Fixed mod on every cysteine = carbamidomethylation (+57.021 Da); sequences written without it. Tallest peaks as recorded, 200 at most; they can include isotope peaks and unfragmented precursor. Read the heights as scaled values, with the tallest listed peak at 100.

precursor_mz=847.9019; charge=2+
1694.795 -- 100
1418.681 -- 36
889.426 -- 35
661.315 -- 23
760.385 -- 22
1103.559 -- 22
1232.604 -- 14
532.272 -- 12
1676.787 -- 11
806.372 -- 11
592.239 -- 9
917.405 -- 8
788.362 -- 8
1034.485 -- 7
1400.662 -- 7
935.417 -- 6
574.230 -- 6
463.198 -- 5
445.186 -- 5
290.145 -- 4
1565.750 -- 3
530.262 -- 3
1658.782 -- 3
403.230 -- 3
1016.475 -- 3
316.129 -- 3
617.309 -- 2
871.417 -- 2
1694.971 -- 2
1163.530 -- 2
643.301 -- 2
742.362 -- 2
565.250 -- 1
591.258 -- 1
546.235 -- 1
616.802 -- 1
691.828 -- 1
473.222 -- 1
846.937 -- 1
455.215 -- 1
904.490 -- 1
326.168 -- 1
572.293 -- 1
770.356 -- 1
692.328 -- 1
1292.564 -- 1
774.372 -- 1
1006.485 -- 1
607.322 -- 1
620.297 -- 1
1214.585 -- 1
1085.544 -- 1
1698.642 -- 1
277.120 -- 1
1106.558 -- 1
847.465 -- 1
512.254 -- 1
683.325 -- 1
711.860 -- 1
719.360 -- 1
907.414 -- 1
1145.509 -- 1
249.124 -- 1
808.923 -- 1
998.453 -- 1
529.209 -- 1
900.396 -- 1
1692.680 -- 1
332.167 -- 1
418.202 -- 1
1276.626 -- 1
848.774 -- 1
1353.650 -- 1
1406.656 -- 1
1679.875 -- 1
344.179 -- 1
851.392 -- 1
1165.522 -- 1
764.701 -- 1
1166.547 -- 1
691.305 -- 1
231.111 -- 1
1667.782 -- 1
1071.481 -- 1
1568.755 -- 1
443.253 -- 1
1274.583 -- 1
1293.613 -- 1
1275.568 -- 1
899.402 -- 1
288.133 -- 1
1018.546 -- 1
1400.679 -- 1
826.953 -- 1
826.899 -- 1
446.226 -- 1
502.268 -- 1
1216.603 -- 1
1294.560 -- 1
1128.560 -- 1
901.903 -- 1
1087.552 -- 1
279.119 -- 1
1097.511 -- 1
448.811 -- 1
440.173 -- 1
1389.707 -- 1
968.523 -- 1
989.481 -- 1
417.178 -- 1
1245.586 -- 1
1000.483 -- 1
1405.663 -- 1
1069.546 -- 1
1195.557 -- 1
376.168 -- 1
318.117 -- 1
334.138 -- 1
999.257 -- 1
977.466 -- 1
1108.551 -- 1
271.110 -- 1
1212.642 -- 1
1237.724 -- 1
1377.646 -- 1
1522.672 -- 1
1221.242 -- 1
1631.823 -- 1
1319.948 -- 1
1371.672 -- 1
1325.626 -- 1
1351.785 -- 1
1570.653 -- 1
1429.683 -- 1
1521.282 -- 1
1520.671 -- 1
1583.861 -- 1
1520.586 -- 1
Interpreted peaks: 290.15 y2+ +DR, 403.23 y3+ +I, 532.27 y4+ +E, 661.32 y5+ +E, 760.39 y6+ +V, 889.43 y7+ +E, 1103.56 y8+ +K[+86.0368], 1232.60 y9+ +E, 616.80 y9++, 1418.68 y10+ +W, 1565.75 y11+ +F, 277.12 b2+ +EF, 463.20 b3+ +W, 592.24 b4+ +E, 806.37 b5+ +K[+86.0368], 935.42 b6+ +E, 1034.49 b7+ +V, 1163.53 b8+ +E, 1292.56 b9+ +E, 1405.66 b10+ +I, 1520.67 b11+ +D, 643.30 y5-H2O+, 871.42 y7-H2O+, 1085.54 y8-H2O+, 1214.59 y9-H2O+, 1400.66 y10-H2O+, 774.37 y11-H2O++, 445.19 b3-H2O+, 574.23 b4-H2O+, 788.36 b5-H2O+, 917.41 b6-H2O+, 1016.48 b7-H2O+, 1145.51 b8-H2O+, 249.12 a2+, 1006.49 a7+, 1694.80 precursor+, 288.13 internal-WE-CO, 316.13 internal-WE, 344.18 internal-EK[+86.0368], 443.25 internal-K[+86.0368]EV, 455.22 internal-EK[+86.0368]E-H2O, 473.22 internal-EK[+86.0368]E, 512.25 internal-WEK[+86.0368]-H2O, 530.26 internal-WEK[+86.0368], 572.29 internal-EK[+86.0368]EV
Peptide candidates: {"EFWEK[+86.0368]EVEEIDR": "high"}
Chemical formula: C76H111N17O27 | Bond coverage: 11 of 11 | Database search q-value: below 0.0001 | Protein match: Phosphoenolpyruvate carboxykinase, cytosolic [GTP] (Pck1, Q9Z2V4) | Position in protein: 583-594 | Taxon: Mus musculus | Neutral mass: 1693.789 Da

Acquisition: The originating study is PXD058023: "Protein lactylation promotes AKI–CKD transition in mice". The sample originates from Mus musculus. Recorded for this sample: material: kidney. Digestion of the proteins employed trypsin. Tandem mass spectra were obtained on timsTOF Pro. The peak lists were processed by MaxQuant, which moves fragments of known charge to their 1+ m/z.